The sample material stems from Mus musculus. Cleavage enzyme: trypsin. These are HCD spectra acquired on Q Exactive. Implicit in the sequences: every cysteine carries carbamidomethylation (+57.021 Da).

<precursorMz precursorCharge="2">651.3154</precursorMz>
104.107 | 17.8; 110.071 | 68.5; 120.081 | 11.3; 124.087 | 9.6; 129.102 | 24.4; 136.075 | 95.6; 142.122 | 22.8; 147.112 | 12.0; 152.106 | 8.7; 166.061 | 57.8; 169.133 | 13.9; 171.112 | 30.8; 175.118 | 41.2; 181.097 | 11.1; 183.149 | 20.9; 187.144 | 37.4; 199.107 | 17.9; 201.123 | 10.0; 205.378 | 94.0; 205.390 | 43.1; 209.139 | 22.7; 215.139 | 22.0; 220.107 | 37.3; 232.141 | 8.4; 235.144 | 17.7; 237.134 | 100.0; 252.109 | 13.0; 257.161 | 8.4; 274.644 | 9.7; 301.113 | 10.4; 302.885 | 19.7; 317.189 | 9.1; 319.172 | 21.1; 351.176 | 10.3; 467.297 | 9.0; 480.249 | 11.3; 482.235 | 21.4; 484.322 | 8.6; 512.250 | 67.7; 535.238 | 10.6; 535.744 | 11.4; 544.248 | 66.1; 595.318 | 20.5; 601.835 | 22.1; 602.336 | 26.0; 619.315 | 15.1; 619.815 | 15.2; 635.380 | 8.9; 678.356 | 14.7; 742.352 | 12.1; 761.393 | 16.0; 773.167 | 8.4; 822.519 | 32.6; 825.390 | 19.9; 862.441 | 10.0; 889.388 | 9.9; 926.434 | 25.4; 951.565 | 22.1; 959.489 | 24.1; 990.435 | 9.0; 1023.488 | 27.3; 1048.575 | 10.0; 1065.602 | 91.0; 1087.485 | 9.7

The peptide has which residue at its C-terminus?
It is arginine (R).

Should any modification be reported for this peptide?
Yes, this peptide has oxidation on M5 and oxidation on M6.

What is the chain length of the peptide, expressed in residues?
Length: 11 residues.

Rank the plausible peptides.
1. LTPTM[Oxidation]M[Oxidation]LYSGR (prob. 99%)

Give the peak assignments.
immonium Y 136.08, y1 175.12, a2 187.14, b2 215.14, y2 232.14, y3 319.17, y4 482.24, y9-CH4SO 2+ 512.25, y9-H2O 2+ 535.24, y9-H2O 2+ isotope 535.74, y9 2+ 544.25, y5 595.32, precursor-CH4SO 2+ 619.32, precursor-CH4SO 2+ isotope 619.82, y6-CH4SO 678.36, y6 742.35, y7-CH4SO 825.39, y7 889.39, y8-CH4SO 926.43, y8 990.44, y9-CH4SO 1023.49, y9 1087.49

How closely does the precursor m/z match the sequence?
Expected m/z 651.3150; deviation +0.5 ppm.